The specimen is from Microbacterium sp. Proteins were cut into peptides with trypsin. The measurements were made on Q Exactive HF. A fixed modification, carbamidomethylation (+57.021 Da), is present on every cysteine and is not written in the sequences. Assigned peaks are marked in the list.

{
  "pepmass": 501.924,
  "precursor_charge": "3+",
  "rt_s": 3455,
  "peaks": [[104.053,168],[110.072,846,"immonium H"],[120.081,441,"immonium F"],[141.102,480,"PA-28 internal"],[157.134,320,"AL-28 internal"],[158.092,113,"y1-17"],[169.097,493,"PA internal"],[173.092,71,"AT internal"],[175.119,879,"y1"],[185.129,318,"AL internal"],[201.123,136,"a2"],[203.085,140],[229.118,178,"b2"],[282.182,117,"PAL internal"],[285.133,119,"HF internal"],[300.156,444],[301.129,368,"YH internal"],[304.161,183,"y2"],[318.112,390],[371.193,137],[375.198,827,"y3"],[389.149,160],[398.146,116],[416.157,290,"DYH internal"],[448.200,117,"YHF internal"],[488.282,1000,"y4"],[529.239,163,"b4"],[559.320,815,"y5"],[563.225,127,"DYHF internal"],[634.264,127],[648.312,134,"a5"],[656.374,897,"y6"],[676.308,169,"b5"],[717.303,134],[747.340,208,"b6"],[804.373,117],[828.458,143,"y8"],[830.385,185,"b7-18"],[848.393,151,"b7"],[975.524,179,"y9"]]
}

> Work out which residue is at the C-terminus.
Arginine [R].

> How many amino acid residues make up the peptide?
Its length is 13 residues.

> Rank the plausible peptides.
1) IDYHFATPALAER - 0.99

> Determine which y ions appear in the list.
y1, y2, y3, y4, y5, y6, y8 and y9.

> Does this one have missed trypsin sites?
Missed cleavages: none.

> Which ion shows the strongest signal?
That peak, m/z 488.282, is y4: the last 4 residues (LAER), charge 1+.

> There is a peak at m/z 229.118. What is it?
It is b2 at m/z 229.118: the first 2 residues (ID), charge 1+.